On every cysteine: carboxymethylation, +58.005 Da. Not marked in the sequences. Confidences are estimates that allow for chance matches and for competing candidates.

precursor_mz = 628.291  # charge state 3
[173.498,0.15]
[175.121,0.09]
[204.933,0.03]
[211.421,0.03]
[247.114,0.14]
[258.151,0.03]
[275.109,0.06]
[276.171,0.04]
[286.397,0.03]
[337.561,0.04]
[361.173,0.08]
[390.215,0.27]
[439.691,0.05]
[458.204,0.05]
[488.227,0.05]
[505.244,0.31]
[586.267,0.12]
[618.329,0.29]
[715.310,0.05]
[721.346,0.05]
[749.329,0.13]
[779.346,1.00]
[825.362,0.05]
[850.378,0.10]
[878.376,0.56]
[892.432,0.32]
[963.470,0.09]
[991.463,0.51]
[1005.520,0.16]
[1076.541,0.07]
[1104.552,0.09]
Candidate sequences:
1) ADRDQYELLCLDNTR (secure, 99%)
PTMs: only the fixed ones
Molecular formula: C77H123N23O30S
Bonds covered: 11 of 14
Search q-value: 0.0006
Precursor neutral mass: 1881.851 Da
Order taken from the database: A1-D4
Ions assigned:
779.346: y6
878.376: b7
991.463: b8
892.432: y7
505.244: y4
618.329: y5
390.215: y3
1005.520: y8
247.114: int. LC-28
749.329: b6
586.267: b5
850.378: a7
963.470: a8
1104.552: b9
175.121: y1
275.109: int. LC
439.691: b7^2
458.204: b4
276.171: y2

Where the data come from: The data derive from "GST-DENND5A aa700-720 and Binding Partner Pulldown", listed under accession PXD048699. Species sampled: Rattus norvegicus. Affinity pull-down from embryonic rat brain lysate using a GST-fusion of a DENND5A fragment (amino acids 700-720) to identify its binding partners, such as MUPP1 and PALS1. The proteins underwent trypsin digestion. Mass spectrometer used: Orbitrap Fusion.